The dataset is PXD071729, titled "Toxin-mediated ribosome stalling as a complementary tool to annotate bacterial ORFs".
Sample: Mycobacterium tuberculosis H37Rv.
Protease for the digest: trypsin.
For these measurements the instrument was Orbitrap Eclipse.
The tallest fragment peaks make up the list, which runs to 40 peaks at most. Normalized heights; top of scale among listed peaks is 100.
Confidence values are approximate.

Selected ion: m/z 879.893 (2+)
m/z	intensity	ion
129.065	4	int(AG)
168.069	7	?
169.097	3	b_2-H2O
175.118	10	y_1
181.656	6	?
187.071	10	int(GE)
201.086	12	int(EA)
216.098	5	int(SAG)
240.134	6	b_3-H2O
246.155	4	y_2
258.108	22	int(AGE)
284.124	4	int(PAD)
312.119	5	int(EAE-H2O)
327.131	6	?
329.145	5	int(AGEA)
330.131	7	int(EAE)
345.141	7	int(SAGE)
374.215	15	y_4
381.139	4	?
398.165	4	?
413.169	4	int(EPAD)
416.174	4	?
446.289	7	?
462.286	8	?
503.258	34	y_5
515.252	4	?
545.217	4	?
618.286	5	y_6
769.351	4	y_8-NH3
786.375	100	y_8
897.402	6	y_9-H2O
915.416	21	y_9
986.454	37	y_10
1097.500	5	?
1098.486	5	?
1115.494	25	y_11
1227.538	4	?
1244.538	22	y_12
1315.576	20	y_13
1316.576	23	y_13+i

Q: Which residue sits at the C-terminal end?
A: R, that is, arginine.

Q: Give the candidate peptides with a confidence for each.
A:
#1 VSAGEAEEAEPADEGAAR [99%]

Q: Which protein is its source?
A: Trigger factor (tig, P9WG55), residues 441 to 458.

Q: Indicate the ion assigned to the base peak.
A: Identity of m/z 786.375: y_8 - the last 8 residues (PADEGAAR), charge 1+.